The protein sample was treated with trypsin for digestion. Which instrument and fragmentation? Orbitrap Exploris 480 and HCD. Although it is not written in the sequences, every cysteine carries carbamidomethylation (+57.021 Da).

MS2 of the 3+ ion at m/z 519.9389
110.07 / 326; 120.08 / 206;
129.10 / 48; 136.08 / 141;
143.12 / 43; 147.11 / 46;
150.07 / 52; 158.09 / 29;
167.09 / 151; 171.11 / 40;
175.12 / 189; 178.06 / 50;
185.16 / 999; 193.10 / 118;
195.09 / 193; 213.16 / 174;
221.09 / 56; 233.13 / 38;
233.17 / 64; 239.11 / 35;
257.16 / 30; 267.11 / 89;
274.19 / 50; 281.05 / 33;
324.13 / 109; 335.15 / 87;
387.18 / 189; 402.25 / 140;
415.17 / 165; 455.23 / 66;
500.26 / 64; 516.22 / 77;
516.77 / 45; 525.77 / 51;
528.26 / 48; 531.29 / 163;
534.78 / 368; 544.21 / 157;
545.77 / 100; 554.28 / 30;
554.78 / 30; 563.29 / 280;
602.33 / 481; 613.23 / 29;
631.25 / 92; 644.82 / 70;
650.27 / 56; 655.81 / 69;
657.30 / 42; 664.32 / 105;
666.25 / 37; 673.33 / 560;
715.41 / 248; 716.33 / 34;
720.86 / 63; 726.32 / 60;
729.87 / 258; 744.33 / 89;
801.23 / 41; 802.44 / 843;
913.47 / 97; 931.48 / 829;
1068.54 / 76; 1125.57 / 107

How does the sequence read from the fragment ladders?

The neutral mass calculated from the precursor m/z 519.9389 and charge 3+ is 1556.795 Da.

y series, read from the C-terminus, starting from water plus a proton (19.018):
y1 175.12: +156.10 = R
y2 274.19: +99.07 = V
y3 402.25: +128.06 = Q
y4 531.29: +129.04 = E
y5 602.33: +71.04 = A
y6 715.41: +113.08 = L/I
y7 802.44: +87.03 = S
y8 931.48: +129.04 = E
y9 1068.54: +137.06 = H
y10 1125.57: +57.03 = G
The whole peptide (MH+) lies 432.23 above the last y ion, matching a stretch of undetermined residues

Putting the steps together: [gap 432.23]GHESLAEQVR. This is not a full sequence. Read L as L or I.

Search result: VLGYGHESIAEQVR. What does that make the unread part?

Gap 432.23 -> VLGY (432.237)
Whole peptide: calculated 1556.795 Da, measured 1556.795.

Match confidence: 99%
Fragment ions: a2 185.16 | y7 802.44 | y8 931.48 | y12++ 673.33 | y5 602.33 | y9++ 534.78 | immonium H 110.07 | y10++ 563.29 | y13++ 729.87 | y6 715.41 | internal-GH 195.09 | y1 175.12 | b2 213.16 | internal-GYGH 415.17 | y4 531.29 | internal-GH-CO 167.09 | immonium Y 136.08 | y3 402.25 | internal-GY-CO 193.10 | internal-GHE 324.13 | y10 1125.57 | y12-H2O++ 664.32 | y8-H2O 913.47 | internal-HE 267.11 | y9 1068.54 | y11++ 644.82 | y13-H2O++ 720.86 | internal-GY 221.09 | y9-H2O++ 525.77 | y2 274.19 | internal-LG-CO 143.12 | internal-LG 171.11 | internal-HE-CO 239.11 | y2-NH3 257.16 | y10-H2O++ isotope 554.78 | y10-H2O++ 554.28 | y1-NH3 158.09